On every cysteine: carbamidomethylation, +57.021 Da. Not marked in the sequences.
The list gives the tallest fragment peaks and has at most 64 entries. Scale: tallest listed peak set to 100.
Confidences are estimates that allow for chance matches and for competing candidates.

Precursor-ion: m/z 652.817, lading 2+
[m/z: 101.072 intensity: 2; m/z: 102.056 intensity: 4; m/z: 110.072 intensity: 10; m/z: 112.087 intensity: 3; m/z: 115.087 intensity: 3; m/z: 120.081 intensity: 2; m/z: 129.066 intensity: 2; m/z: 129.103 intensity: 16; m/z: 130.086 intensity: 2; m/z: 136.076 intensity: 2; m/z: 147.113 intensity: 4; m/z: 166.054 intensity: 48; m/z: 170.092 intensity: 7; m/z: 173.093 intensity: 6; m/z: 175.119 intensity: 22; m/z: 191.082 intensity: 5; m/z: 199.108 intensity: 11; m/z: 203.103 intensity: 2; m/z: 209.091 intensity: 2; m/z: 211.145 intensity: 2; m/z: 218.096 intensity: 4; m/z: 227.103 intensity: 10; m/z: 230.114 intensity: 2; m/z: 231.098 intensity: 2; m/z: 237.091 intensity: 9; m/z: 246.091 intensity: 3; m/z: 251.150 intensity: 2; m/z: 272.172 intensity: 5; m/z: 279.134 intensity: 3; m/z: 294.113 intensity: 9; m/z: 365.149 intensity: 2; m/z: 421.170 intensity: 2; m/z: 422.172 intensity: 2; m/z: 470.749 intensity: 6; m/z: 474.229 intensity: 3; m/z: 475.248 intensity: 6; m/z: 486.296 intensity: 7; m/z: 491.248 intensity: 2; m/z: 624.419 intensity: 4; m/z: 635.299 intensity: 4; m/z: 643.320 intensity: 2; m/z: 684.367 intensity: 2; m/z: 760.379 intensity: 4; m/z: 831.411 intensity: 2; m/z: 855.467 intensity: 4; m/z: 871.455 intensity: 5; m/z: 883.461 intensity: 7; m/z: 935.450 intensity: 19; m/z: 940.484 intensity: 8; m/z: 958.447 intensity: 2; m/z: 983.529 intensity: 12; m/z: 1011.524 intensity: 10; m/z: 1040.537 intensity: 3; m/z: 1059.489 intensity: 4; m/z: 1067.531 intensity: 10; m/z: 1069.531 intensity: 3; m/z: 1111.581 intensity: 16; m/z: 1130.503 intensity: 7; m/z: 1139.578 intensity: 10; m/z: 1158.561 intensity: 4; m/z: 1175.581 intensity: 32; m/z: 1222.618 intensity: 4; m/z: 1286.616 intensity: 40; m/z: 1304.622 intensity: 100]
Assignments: y1 166.054 | y2 237.091 | y3 294.113 | y4 365.149 | y5 422.172 | y10 831.411 | b2 231.098 | b4 474.229 | b6 684.367 | b9 883.461 | b10 940.484 | b10^2 470.749 | b11 1011.524 | b13 1139.578 | y2-64 173.093 | y3-64 230.114 | a2 203.103 | a9 855.467 | a11 983.529 | a13 1111.581 | precursor 1304.622 | imm(E) 102.056 | imm(R-17) 112.087
Rank 1: TESRPLAGAGAGAM(ox)
Match probability: 0.99
Other candidates: none close
Modifications: oxidation on M14
Cleavages seen: 8 of 13
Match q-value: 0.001
Observed mass: 1303.619 Da
Termini: one end was not made by the enzyme
Residues the ladder does not order: T1-E2, S3-R4, P5-L6, A7-A9

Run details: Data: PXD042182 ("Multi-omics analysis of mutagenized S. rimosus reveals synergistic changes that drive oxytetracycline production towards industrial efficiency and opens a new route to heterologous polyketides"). The sample was prepared from Streptomyces rimosus subsp. rimosus. Digestion protease: trypsin. Measurements were performed with Q Exactive HF as the instrument. Fragment m/z values are singly charged equivalents where a charge could be assigned, and as recorded otherwise.